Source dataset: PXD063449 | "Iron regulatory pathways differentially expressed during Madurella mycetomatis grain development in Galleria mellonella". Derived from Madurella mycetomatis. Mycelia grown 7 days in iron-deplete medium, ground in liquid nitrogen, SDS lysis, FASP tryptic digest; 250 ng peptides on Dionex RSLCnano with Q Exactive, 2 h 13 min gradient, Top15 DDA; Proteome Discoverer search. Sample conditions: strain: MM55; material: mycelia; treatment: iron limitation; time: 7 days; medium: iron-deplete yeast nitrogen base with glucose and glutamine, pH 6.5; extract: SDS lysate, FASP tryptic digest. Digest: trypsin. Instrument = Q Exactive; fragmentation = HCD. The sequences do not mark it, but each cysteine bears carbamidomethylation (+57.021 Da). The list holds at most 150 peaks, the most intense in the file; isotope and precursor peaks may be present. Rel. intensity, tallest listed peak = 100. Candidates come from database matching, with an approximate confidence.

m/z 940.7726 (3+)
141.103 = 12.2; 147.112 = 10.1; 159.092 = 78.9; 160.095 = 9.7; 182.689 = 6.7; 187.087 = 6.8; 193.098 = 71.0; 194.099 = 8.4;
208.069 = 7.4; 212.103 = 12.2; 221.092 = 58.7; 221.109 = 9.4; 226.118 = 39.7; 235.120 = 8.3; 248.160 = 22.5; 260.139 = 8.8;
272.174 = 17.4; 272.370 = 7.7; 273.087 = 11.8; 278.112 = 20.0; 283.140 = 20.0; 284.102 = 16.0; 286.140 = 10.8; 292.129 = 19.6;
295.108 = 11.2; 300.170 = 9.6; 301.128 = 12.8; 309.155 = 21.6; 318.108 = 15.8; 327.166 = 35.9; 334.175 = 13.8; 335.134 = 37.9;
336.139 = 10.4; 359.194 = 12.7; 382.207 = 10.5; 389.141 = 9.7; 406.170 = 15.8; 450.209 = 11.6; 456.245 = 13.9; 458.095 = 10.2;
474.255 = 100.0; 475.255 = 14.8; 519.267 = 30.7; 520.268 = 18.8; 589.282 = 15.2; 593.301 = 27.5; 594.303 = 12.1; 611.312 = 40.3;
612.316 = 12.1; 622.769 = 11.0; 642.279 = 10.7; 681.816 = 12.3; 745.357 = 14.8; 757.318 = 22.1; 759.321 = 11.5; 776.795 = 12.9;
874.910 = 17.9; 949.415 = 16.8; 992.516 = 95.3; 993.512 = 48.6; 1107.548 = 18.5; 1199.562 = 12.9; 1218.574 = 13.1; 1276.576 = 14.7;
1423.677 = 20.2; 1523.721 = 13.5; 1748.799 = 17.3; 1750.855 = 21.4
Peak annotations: 147.112 = y1 | 248.160 = y2 | 474.255 = y4 | 611.312 = y5 | 992.516 = y9 | 1107.548 = y10 | 1523.721 = y13 | 1748.799 = y15 | 874.910 = y15^2 | 221.092 = b2 | 334.175 = b3 | 359.194 = y3-H2O | 456.245 = y4-H2O | 593.301 = y5-H2O | 382.207 = y7-H2O^2 | 1218.574 = y11-H2O | 193.098 = a2 | 212.103 = internal PN | 226.118 = internal PQ | 235.120 = internal HP | 272.174 = internal LW-CO | 278.112 = internal NY | 283.140 = internal PNA | 292.129 = internal YGA | 300.170 = internal LW | 301.128 = internal WN | 309.155 = internal PQT-H2O | 327.166 = internal PQT | 335.134 = internal NYG | 406.170 = internal NYGA | 519.267 = internal PNAVH | 757.318 = internal PQTWED | 159.092 = W immonium | 160.095 = W immonium 13C | 194.099 = a2 13C | 336.139 = internal NYG 13C | 475.255 = y4 13C | 520.268 = internal PNAVH 13C | 594.303 = y5-H2O 13C | 612.316 = y5 13C | 993.512 = y9 13C
First choice: GYLWNYGAFPQTWEDPNAVHPETK
Conf.: probable
Lower-ranked matches: none close
Modifications: none; Precursor mass error: -0.7 ppm; Bonds covered: 10 of 23; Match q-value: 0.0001; Source protein: Inorganic pyrophosphatase (MMYC01_205040, A0A175W3S0); Species: Madurella mycetomatis; Measured neutral mass: 2819.296 Da